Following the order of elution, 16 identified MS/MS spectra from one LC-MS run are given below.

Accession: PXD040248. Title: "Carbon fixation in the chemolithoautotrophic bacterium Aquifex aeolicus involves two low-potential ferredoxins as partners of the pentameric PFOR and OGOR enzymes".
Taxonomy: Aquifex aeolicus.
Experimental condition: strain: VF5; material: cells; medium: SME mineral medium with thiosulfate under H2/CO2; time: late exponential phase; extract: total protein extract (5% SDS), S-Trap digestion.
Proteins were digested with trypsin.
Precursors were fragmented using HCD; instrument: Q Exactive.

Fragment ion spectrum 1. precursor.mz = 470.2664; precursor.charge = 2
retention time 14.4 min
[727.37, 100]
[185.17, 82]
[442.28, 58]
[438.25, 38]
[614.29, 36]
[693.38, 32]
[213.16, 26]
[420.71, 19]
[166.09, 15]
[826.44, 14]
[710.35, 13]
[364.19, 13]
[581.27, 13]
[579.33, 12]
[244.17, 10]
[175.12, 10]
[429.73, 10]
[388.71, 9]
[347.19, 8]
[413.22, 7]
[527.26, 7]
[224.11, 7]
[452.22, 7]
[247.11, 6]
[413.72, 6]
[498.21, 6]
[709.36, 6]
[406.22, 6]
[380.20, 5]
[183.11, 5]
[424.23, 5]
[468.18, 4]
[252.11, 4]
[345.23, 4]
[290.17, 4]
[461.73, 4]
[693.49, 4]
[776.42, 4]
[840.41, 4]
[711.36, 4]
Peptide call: LVISNHEK
Probability: 0.99
Modified residues: none | Theoretical neutral mass: 938.5185 Da | Explained intensity: 53%
Peak identities:
  185.17 a_2
  213.16 b_2
  224.11 int. NH-CO
  252.11 int. NH
  364.19 y_6²⁺
  413.22 y_3
  413.72 y_7²⁺
  452.22 int. ISNH
  468.18 int. SNHE
  527.26 y_4
  614.29 y_5
  709.36 y_6-H2O
  710.35 y_6-NH3
  727.37 y_6
  826.44 y_7
Probable second peptide in the scan: VM[Oxidation]NHPGLR (2+, m/z 470.25): y_1 175.12, b_2 247.11, y_3 345.23, y_4 442.28, b_4 498.21, y_5 579.33, y_6 693.38, y_7 840.41

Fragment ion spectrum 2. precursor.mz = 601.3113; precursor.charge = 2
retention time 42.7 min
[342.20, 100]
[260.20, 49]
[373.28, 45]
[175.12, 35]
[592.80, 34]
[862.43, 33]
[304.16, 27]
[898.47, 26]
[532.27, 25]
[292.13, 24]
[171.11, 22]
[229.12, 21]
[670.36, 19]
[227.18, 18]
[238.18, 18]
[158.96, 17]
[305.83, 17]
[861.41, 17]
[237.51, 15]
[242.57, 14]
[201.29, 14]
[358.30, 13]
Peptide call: RVEGLDVEER
Probability: 0.90
Modified residues: none | Theoretical neutral mass: 1200.6099 Da | Explained intensity: 28%
Peak identities:
  175.12 y_1
  304.16 y_2
  532.27 y_4
  592.80 prec-NH3²⁺
  670.36 b_6
  898.47 b_8

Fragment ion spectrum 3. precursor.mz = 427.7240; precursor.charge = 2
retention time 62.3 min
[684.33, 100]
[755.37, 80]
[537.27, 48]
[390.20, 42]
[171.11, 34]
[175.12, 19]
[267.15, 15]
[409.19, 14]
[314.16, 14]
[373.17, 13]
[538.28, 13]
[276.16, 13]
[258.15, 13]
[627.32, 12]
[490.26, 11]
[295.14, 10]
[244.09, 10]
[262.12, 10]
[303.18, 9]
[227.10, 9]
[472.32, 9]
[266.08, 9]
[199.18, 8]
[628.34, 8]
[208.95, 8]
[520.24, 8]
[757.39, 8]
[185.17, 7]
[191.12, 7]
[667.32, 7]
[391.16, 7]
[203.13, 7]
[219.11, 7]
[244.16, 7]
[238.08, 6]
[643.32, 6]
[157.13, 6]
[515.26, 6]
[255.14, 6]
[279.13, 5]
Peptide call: VAFFNEK
Probability: 0.99
Modified residues: none | Theoretical neutral mass: 853.4334 Da | Explained intensity: 68%
Peak identities:
  171.11 b_2
  191.12 int. AF-CO
  219.11 int. AF
  244.09 int. NE
  258.15 y_2-H2O
  262.12 int. FN
  267.15 int. FF-CO
  276.16 y_2
  295.14 int. FF
  373.17 y_3-NH3
  390.20 y_3
  391.16 int. FNE
  409.19 int. FFN
  520.24 y_4-NH3
  537.27 y_4
  684.33 y_5
  755.37 y_6

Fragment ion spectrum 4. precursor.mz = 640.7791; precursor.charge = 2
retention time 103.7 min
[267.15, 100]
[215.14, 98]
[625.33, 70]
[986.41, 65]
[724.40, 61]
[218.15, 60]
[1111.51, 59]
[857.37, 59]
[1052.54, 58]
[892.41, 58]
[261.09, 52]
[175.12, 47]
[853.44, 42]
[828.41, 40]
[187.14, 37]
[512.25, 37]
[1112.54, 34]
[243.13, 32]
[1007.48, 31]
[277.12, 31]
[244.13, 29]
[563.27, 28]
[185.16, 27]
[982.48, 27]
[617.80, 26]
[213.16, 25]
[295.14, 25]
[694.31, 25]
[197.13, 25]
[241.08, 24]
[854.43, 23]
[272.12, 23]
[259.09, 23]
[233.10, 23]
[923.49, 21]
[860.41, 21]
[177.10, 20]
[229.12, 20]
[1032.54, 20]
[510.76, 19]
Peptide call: FFEYMTDEAK
Probability: 0.99
Modified residues: none | Theoretical neutral mass: 1279.5431 Da | Explained intensity: 23%
Peak identities:
  218.15 y_2
  267.15 a_2
  295.14 b_2
  563.27 y_5
  694.31 y_6
  857.37 y_7
  986.41 y_8
Probable second peptide in the scan: ERPEIVEEELVVDKPM[Oxidation]SVEDAK (4+, m/z 640.07): b_4 512.25, b_5 625.33, b_6 724.40, b_7 853.44, y_8 892.41, b_8 982.48

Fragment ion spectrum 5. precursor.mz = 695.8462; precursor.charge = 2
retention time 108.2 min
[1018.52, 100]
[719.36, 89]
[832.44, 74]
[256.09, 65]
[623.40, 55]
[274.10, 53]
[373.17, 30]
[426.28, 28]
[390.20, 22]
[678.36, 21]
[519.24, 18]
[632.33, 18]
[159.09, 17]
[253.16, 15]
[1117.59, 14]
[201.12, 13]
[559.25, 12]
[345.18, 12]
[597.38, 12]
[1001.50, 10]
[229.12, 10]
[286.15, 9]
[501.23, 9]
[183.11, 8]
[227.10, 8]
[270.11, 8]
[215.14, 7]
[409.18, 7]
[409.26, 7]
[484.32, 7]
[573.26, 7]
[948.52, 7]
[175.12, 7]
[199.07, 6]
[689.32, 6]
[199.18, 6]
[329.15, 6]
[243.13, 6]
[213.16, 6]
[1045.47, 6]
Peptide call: GSEVWLSLENEK
Probability: 0.99
Modified residues: none | Theoretical neutral mass: 1389.6776 Da | Explained intensity: 73%
Peak identities:
  159.09 imm. W
  183.11 int. LS-H2O
  201.12 int. LS
  215.14 int. LE-CO
  229.12 int. EV
  243.13 int. LE
  256.09 b_3-H2O
  274.10 b_3
  286.15 int. VW
  345.18 a_4
  373.17 b_4
  390.20 y_3
  501.23 y_4-H2O
  519.24 y_4
  559.25 b_5
  632.33 y_5
  719.36 y_6
  832.44 y_7
  1001.50 b_9
  1018.52 y_8
  1117.59 y_9

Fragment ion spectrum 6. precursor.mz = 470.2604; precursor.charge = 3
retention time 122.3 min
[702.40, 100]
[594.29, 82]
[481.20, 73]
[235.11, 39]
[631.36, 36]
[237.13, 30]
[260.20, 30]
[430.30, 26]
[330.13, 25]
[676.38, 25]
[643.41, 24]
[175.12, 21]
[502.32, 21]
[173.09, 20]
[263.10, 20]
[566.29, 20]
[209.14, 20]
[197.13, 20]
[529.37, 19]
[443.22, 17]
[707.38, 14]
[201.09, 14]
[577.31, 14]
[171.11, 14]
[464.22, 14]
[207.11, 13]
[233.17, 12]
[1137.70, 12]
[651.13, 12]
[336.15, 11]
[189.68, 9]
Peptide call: HVEDLLAEELIK
Probability: 0.99
Modified residues: none | Theoretical neutral mass: 1407.7609 Da | Explained intensity: 62%
Peak identities:
  173.09 int. AE-CO
  201.09 int. AE
  209.14 a_2
  237.13 b_2
  260.20 y_2
  330.13 int. AEE
  443.22 int. LAEE
  481.20 b_4
  502.32 y_4
  566.29 b_10-H2O²⁺
  594.29 b_5
  631.36 y_5
  702.40 y_6
  707.38 b_6

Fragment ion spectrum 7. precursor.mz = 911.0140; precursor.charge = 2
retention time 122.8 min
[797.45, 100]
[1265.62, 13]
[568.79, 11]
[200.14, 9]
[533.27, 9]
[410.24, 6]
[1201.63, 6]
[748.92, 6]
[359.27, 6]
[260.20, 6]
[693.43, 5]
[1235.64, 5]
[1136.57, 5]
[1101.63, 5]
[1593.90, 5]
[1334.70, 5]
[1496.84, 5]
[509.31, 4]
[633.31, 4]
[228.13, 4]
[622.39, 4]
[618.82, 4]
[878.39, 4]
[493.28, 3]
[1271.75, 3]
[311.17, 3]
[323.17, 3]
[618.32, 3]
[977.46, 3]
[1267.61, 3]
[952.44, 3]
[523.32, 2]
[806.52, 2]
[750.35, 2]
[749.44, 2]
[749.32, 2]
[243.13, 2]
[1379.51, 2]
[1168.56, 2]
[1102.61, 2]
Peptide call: NIPPGAGLGGGSSNLAVVLK
Probability: 0.90
Modified residues: none | Theoretical neutral mass: 1820.0156 Da | Explained intensity: 60%
Peak identities:
  200.14 a_2
  228.13 b_2
  260.20 y_2
  323.17 int. PPGA
  359.27 y_3
  493.28 int. PPGAGL
  533.27 b_6-NH3
  748.92 y_17²⁺
  797.45 y_18²⁺
  1101.63 y_12
  1271.75 y_14
  1496.84 y_17
  1593.90 y_18

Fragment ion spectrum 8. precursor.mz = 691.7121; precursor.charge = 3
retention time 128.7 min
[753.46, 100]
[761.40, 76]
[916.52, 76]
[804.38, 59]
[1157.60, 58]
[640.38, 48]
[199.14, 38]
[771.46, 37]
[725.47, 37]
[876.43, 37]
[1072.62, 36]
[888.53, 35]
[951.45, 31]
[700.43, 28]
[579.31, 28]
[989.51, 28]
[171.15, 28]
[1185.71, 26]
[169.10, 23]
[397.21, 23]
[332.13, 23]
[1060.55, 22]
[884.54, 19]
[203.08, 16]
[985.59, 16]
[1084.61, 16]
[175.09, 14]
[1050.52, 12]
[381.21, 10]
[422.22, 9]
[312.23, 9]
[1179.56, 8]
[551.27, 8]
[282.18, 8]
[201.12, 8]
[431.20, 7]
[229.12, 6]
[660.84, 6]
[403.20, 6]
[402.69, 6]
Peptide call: RLAELGIYPAIDPLESTSK
Probability: 0.99
Modified residues: none | Theoretical neutral mass: 2072.1154 Da | Explained intensity: 61%
Peak identities:
  169.10 int. PA
  201.12 int. ID-CO
  229.12 int. ID
  282.18 int. PAI
  381.21 y_7²⁺
  397.21 int. PAID
  422.22 y_4
  551.27 y_5
  579.31 y_11²⁺
  640.38 b_6
  660.84 y_12²⁺
  725.47 a_7
  753.46 b_7
  761.40 y_7
  876.43 y_8
  888.53 a_8
  916.52 b_8
  989.51 y_9
  1060.55 y_10
  1084.61 b_10
  1157.60 y_11
Probable second peptide in the scan: VVLSTIAPTELLK (2+, m/z 692.43): b_2 199.14, b_3 312.23, y_6 700.43, y_7 771.46, y_8 884.54, y_9 985.59, y_10 1072.62, y_11 1185.71

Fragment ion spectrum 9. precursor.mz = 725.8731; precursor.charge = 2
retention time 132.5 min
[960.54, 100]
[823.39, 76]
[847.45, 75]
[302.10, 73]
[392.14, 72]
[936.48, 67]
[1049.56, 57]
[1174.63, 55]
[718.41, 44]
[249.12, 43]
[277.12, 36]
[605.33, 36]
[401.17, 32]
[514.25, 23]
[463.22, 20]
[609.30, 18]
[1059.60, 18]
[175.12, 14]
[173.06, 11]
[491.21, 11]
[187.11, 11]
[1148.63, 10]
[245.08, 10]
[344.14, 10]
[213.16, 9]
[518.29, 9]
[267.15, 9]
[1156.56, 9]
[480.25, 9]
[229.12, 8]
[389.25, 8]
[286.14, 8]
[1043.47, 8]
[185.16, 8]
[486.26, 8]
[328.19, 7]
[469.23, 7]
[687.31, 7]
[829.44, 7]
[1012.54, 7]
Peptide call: FEDVLELSETLR
Probability: 0.99
Modified residues: none | Theoretical neutral mass: 1449.7351 Da | Explained intensity: 56%
Peak identities:
  175.12 y_1
  185.16 int. VL-CO
  213.16 int. VL
  245.08 int. ED
  249.12 a_2
  277.12 b_2
  328.19 int. DVL
  344.14 int. EDV
  389.25 y_3
  392.14 b_3
  463.22 a_4
  491.21 b_4
  518.29 y_4
  605.33 y_5
  718.41 y_6
  829.44 y_7-H2O
  847.45 y_7
  960.54 y_8
  1059.60 y_9
  1174.63 y_10

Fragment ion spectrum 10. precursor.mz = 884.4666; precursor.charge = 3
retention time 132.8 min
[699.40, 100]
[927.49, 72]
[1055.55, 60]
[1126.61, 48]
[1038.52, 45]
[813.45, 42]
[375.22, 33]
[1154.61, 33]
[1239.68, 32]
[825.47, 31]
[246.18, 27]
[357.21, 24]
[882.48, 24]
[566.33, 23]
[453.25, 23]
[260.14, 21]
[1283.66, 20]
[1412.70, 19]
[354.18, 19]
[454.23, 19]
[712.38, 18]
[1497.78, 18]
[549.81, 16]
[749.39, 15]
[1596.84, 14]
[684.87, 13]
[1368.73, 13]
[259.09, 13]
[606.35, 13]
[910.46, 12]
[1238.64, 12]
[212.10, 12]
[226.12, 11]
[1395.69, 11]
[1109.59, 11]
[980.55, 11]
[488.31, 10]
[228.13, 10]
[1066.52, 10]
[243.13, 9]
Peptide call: MKPQQVLGPFIEEVQNNPNIEVK
Probability: 0.99
Modified residues: none | Theoretical neutral mass: 2650.3789 Da | Explained intensity: 93%
Peak identities:
  212.10 int. NP
  226.12 int. PQ
  228.13 int. QV
  243.13 int. IE
  246.18 y_2
  259.09 int. EE
  260.14 b_2
  354.18 int. PQQ
  357.21 y_3-H2O
  375.22 y_3
  453.25 int. PQQV
  454.23 int. PNIE
  488.31 y_4
  566.33 int. PQQVL
  684.87 b_12²⁺
  699.40 y_6
  712.38 b_6
  749.39 b_13²⁺
  813.45 y_7
  825.47 b_7
  882.48 b_8
  910.46 y_8-NH3
  927.49 y_8
  1038.52 y_9-NH3
  1055.55 y_9
  1126.61 b_10
  1154.61 y_10
  1239.68 b_11
  1283.66 y_11
  1368.73 b_12
  1395.69 y_12-NH3
  1412.70 y_12
  1497.78 b_13
  1596.84 b_14

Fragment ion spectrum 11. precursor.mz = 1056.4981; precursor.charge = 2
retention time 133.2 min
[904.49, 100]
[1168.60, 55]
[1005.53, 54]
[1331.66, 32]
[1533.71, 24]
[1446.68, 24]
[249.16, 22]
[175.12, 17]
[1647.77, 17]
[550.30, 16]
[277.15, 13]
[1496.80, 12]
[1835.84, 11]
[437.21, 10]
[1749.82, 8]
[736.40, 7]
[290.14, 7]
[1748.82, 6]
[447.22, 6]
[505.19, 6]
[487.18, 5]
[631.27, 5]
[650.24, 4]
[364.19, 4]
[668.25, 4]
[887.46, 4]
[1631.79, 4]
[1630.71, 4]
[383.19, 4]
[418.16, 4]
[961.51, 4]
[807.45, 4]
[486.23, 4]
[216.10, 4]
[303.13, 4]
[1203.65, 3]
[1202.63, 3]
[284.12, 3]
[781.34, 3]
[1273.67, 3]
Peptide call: LYSTNSDYYTPASVLFDR
Probability: 0.99
Modified residues: none | Theoretical neutral mass: 2110.9848 Da | Explained intensity: 86%
Peak identities:
  175.12 y_1
  216.10 int. TN
  249.16 a_2
  277.15 b_2
  290.14 y_2
  303.13 int. STN
  364.19 b_3
  418.16 int. TNSD
  437.21 y_3
  447.22 b_4-H2O
  550.30 y_4
  736.40 y_6
  781.34 b_7
  887.46 y_8-NH3
  904.49 y_8
  1005.53 y_9
  1168.60 y_10
  1331.66 y_11
  1446.68 y_12
  1533.71 y_13
  1647.77 y_14
  1748.82 y_15
  1749.82 y_15 isotope
  1835.84 y_16

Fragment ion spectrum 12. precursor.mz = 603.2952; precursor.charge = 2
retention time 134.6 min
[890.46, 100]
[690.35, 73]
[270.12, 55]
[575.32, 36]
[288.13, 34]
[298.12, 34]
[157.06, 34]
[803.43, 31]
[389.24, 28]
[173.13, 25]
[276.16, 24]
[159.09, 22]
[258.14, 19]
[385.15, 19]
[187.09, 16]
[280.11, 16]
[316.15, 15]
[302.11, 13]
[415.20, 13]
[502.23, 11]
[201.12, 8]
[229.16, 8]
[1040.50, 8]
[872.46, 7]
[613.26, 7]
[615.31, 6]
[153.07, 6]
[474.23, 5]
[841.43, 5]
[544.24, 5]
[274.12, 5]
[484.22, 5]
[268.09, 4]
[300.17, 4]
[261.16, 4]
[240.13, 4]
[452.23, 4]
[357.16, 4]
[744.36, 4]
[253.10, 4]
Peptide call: EWSLDWLEK
Probability: 0.99
Modified residues: none | Theoretical neutral mass: 1204.5764 Da | Explained intensity: 71%
Peak identities:
  159.09 imm. W
  173.13 int. SL-CO
  201.12 int. SL
  258.14 y_2-H2O
  274.12 int. WS
  276.16 y_2
  288.13 a_2
  298.12 b_2-H2O
  300.17 int. WL
  302.11 int. DW
  385.15 b_3-H2O
  389.24 y_3
  415.20 int. LDW
  502.23 int. WSLD
  544.24 int. DWLE
  575.32 y_4
  613.26 b_5-H2O
  690.35 y_5
  803.43 y_6
  872.46 y_7-H2O
  890.46 y_7

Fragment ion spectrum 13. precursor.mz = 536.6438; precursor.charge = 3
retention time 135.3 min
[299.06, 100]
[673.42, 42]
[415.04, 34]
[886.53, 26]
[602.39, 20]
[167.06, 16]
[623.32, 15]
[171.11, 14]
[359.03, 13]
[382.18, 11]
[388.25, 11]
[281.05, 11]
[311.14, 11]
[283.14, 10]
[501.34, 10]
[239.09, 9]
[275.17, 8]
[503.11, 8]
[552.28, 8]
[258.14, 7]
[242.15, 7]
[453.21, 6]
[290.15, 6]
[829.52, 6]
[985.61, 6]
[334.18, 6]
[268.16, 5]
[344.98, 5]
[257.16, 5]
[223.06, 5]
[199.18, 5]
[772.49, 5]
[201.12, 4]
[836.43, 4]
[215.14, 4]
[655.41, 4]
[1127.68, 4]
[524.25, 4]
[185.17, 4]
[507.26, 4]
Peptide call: AVYFAAVGGVATLLQK
Probability: 0.99
Modified residues: none | Theoretical neutral mass: 1606.9083 Da | Explained intensity: 52%
Peak identities:
  171.11 b_2
  215.14 int. TL
  242.15 int. LQ
  257.16 y_2-H2O
  258.14 y_2-NH3
  275.17 y_2
  283.14 int. YF-CO
  290.15 int. FAA
  311.14 int. YF
  334.18 b_3
  382.18 int. YFA
  388.25 y_3
  501.34 y_4
  552.28 b_5
  602.39 y_5
  623.32 b_6
  655.41 y_6-H2O
  673.42 y_6
  772.49 y_7
  829.52 y_8
  836.43 b_9
  886.53 y_9
  985.61 y_10
  1127.68 y_12

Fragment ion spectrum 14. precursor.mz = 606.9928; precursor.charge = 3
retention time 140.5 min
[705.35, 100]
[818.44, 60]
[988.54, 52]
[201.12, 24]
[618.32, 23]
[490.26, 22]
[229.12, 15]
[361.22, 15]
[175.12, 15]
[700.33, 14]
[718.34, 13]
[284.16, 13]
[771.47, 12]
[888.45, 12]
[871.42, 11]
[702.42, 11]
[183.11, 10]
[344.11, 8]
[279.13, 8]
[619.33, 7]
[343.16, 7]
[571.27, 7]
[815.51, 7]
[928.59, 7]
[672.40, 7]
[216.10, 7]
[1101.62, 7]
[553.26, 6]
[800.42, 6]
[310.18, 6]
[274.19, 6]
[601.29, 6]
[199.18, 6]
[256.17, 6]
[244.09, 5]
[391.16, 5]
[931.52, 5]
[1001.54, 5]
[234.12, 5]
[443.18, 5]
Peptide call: EVVENFLGILSQESVR
Probability: 0.99
Modified residues: none | Theoretical neutral mass: 1817.9523 Da | Explained intensity: 80%
Peak identities:
  175.12 y_1
  201.12 a_2
  216.10 int. SQ
  229.12 b_2
  244.09 int. EN
  274.19 y_2
  310.18 b_3-H2O
  343.16 int. VEN
  361.22 y_3
  391.16 int. ENF
  490.26 y_4
  553.26 b_5-H2O
  571.27 b_5
  601.29 y_5-NH3
  618.32 y_5
  700.33 b_6-H2O
  705.35 y_6
  718.34 b_6
  800.42 y_7-H2O
  818.44 y_7
  871.42 b_8-NH3
  888.45 b_8
  931.52 y_8
  988.54 y_9
  1001.54 b_9
  1101.62 y_10

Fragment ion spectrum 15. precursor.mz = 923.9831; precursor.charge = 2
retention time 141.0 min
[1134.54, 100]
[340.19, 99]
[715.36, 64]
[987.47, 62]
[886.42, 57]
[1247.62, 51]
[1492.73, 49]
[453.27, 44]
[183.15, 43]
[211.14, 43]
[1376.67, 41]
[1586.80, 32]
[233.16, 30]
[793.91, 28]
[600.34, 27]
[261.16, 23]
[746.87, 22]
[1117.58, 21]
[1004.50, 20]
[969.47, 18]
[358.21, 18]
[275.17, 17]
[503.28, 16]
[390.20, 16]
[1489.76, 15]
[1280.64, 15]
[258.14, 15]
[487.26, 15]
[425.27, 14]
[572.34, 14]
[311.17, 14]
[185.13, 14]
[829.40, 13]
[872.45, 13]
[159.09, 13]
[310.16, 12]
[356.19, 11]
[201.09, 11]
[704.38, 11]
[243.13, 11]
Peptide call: IFPLEIFTGNPDLDQK
Probability: 0.99
Modified residues: none | Theoretical neutral mass: 1845.9513 Da | Explained intensity: 79%
Peak identities:
  183.15 int. PL-CO
  211.14 int. PL
  233.16 a_2
  243.13 int. LE
  258.14 y_2-NH3
  261.16 b_2
  275.17 y_2
  340.19 int. PLE
  358.21 b_3
  390.20 y_3
  453.27 int. PLEI
  487.26 int. FPLE
  503.28 y_4
  572.34 a_5
  600.34 b_5
  715.36 y_6
  793.91 y_14²⁺
  829.40 y_7
  886.42 y_8
  969.47 y_9-H2O
  987.47 y_9
  1134.54 y_10
  1247.62 y_11
  1376.67 y_12
  1489.76 y_13
  1586.80 y_14

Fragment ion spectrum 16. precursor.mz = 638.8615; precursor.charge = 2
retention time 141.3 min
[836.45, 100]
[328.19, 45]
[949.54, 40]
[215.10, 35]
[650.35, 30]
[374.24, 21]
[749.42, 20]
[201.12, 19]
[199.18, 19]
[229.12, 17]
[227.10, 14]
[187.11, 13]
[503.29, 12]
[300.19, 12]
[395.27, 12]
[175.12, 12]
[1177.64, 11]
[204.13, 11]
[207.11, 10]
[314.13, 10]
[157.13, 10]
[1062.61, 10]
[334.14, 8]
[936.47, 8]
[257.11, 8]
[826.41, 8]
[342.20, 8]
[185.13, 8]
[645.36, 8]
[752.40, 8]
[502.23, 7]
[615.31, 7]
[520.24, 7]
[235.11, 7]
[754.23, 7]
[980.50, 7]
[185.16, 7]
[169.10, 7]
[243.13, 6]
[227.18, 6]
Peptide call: VDLISVFEGIGK
Probability: 0.99
Modified residues: none | Theoretical neutral mass: 1275.7075 Da | Explained intensity: 71%
Peak identities:
  187.11 a_2
  199.18 int. LI-CO
  201.12 int. IS
  204.13 y_2
  215.10 b_2
  227.18 int. LI
  229.12 int. DL
  300.19 a_3
  328.19 b_3
  334.14 int. FEG
  342.20 int. DLI
  374.24 y_4
  503.29 y_5
  650.35 y_6
  749.42 y_7
  836.45 y_8
  949.54 y_9
  1062.61 y_10
  1177.64 y_11